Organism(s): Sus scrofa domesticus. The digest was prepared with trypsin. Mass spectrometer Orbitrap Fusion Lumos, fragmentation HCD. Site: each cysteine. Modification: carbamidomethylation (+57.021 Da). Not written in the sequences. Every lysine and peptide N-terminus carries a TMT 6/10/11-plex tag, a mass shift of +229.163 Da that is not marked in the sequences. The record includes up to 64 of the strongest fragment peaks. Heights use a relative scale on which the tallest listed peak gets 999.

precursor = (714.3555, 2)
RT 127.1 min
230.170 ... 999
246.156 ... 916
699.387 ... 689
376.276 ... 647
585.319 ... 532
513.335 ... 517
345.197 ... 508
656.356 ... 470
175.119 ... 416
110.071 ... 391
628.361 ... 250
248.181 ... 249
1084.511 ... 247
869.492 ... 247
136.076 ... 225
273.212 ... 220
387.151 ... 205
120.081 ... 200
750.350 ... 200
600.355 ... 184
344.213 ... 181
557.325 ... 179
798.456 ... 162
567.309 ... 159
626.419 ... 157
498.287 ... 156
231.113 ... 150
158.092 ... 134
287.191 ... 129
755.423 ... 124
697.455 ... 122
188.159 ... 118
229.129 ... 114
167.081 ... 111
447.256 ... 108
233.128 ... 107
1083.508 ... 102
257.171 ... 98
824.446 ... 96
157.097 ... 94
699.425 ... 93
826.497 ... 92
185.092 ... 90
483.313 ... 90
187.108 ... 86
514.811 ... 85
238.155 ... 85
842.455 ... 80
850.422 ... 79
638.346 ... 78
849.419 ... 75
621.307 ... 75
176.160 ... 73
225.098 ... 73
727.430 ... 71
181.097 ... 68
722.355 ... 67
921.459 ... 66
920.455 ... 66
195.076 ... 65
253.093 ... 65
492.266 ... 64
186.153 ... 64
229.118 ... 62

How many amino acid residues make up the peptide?
Number of residues: 10.

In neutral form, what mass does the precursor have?
1426.696 Da = 2 × (m/z − 1.00728).

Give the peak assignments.
- y1, 175.119
- y2, 246.156
- y9, 1083.508
- b1, 345.197
- b2, 492.266
- b3, 621.307
- b4, 750.350
- b5, 849.419
- b6, 920.455
- y1-NH3, 158.092
- y2-NH3, 229.129
- a4, 722.355
- immonium F, 120.081
- cleaved tag, 230.170
- b5 M+1, 850.422
- b6 M+1, 921.459

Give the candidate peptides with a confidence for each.
N(deam)FEEVAFDAR, very likely, 95%

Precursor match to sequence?
Compared with the calculated m/z (714.3539), the error amounts to +2.3 ppm.